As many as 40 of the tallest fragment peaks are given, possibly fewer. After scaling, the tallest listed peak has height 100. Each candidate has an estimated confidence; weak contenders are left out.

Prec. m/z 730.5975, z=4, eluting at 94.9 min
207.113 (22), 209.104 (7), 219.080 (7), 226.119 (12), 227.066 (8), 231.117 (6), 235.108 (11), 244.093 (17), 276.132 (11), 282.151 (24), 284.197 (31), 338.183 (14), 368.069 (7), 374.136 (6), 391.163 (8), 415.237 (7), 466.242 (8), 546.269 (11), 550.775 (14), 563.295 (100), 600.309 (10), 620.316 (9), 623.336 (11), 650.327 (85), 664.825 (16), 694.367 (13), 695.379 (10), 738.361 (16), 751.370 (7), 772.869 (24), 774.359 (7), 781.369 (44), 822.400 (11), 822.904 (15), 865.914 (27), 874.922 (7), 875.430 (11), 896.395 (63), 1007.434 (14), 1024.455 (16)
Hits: {"AIVMAHAPDH[Carbamidomethyl]VEFSVSFQDMSPQYR": "more likely than not, 65%", "AIVMAHAPD[Carbamidomethyl]HVEFSVSFQDMSPQYR": "less likely, 10%"}
Precursor neutral mass: 2918.361 Da
Peak assignments (best match):
int(FS-CO) 207.113
int(AH) 209.104
int(MS) 219.080
int(PQ) 226.119
int(VM) 231.117
int(FS) 235.108
int(QD) 244.093
y(4)++ 282.151
b(3) 284.197
y(2) 338.183
int(FQD) 391.163
b(4) 415.237
y(3) 466.242
y(4)-NH3 546.269
b(10)++ 550.775
y(4) 563.295
b(11)++ 600.309
b(6) 623.336
y(5) 650.327
b(12)++ 664.825
b(7) 694.367
b(13)++ 738.361
b(14)-H2O++ 772.869
y(6) 781.369
b(15)-H2O++ 822.400
b(15)-H2O++ 13C 822.904
b(16)-H2O++ 865.914
b(16)++ 874.922
b(16)++ 13C 875.430
y(7) 896.395
y(8)-NH3 1007.434
y(8) 1024.455

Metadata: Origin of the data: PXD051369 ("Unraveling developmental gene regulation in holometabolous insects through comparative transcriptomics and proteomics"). Sample origin: Bombyx mori. Sample details: material: whole animal; time: egg, freshly laid (white); stage: egg. Enzymatic digestion was performed using trypsin. Peptides were fragmented with HCD and the spectra were recorded on Orbitrap Exploris 480.